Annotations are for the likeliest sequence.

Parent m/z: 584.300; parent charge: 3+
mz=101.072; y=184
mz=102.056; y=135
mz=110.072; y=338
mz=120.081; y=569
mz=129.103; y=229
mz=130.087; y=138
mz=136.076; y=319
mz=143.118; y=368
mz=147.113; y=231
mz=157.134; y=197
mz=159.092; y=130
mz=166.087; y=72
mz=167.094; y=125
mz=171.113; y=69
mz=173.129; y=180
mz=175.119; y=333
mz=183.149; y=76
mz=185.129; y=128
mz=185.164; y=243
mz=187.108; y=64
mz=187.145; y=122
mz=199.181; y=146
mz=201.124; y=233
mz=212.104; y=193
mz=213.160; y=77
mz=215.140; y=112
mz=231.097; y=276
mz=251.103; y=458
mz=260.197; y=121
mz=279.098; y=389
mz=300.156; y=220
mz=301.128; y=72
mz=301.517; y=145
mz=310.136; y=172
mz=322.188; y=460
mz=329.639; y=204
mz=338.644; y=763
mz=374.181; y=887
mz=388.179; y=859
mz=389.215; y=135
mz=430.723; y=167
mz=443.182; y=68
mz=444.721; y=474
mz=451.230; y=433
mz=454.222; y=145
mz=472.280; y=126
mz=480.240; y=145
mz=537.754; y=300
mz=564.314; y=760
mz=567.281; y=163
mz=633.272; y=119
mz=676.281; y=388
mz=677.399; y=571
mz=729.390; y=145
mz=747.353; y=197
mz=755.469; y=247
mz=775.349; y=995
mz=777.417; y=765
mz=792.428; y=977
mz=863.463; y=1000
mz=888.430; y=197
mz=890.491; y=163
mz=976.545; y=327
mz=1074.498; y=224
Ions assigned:
- 102.056: immonium E
- 110.072: immonium H
- 120.081: immonium F
- 157.134: int LA-28
- 175.119: y1
- 185.129: int LA
- 185.164: int VL-28
- 213.160: int VL
- 231.097: b3^2+
- 300.156: int LAD
- 301.128: b5-18^2+
- 310.136: b5^2+
- 322.188: y2
- 329.639: b6-18^2+
- 338.644: b6^2+
- 388.179: b7^2+
- 443.182: b3-18
- 444.721: b8^2+
- 451.230: y3
- 480.240: b9^2+
- 537.754: b10^2+
- 564.314: y4
- 676.281: b6
- 677.399: y5
- 747.353: a7
- 775.349: b7
- 792.428: y6
- 863.463: y7
- 888.430: b8
- 976.545: y8
- 1074.498: b10
Best candidate: HEH[Carbamidomethyl]ASGVLADIIEFR
Confidence in the match: unlikely
Competing matches: H[Carbamidomethyl]EHASGVLADIIEFR - unlikely; HE[Carbamidomethyl]HASGVLADIIEFR - unlikely
The fragments leave the site open.
Neutral mass: 1749.878 Da

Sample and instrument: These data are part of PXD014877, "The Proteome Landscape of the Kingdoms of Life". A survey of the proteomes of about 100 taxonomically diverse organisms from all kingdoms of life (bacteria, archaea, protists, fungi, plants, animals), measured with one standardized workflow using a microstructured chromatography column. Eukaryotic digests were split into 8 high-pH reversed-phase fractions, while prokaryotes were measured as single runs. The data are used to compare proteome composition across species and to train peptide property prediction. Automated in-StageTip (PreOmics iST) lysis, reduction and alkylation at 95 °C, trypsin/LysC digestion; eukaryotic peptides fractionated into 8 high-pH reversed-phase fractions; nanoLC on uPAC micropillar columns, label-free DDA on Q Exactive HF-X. Recorded for this sample: organism: Gallus gallus; fraction: high-pH fraction 7. The sample was digested using trypsin. The fragmentation method was HCD.